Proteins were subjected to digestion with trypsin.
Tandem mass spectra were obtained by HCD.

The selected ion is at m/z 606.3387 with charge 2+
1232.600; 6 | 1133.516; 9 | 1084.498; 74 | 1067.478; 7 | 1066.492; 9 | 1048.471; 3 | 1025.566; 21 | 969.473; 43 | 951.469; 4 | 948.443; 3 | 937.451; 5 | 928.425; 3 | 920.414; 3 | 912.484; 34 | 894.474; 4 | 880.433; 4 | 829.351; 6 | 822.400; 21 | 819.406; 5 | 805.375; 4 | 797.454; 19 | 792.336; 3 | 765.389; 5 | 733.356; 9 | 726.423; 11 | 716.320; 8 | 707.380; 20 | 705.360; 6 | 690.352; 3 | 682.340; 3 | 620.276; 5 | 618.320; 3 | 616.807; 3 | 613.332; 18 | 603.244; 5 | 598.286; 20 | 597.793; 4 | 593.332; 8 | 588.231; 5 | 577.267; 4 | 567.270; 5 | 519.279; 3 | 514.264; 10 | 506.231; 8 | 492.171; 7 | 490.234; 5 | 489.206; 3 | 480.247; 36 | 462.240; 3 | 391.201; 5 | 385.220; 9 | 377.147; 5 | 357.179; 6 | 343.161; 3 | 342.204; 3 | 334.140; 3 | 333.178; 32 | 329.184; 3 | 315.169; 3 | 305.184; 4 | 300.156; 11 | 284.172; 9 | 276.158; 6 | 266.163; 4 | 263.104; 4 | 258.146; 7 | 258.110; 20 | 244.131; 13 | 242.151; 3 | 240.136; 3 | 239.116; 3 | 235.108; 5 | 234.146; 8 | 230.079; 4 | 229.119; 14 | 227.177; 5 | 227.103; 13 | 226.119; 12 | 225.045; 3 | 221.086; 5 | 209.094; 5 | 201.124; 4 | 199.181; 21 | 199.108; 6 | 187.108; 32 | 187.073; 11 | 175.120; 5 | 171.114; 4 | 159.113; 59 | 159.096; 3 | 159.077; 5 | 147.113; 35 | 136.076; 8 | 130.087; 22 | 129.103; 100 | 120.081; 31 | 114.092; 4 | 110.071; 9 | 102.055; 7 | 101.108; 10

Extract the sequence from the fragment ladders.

For precursor m/z 606.3387 and charge 2+: neutral mass 1210.663 Da.

In the y series, reading runs from the C-terminus and begins at water plus a proton (19.018):
y1 147.113: +128.095 = K
y2 284.172: +137.059 = H
y3 385.220: +101.048 = T
y4 514.264: +129.044 = E
y5 613.332: +99.068 = V
y6 726.423: +113.091 = L/I
y7 797.454: +71.031 = A
y8 912.484: +115.030 = D
y9 1025.566: +113.082 = L/I
Mass difference, last y ion to MH+: 186.10 = a gap, perhaps S + V

Together the steps give <186.10>LDALVETHK, with each open stretch written as its mass. L stands for leucine or isoleucine, which have the same mass.

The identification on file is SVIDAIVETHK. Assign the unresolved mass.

186.10 = SV (calculated 186.100)
Whole peptide: calculated 1210.656 Da, measured 1210.663.

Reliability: secure
Peak assignments: y1 147.113, y2 284.172, y3 385.220, y4 514.264, y5 613.332, y6 726.423, y7 797.454, y8 912.484, y9 1025.566, b2 187.108, y1-H2O 129.103, y1-NH3 130.087, y2-H2O 266.163, y8-H2O 894.474, a2 159.113, int. IDA 300.156, int. IVE 342.204, immonium K 101.108, immonium E 102.055, immonium H 110.071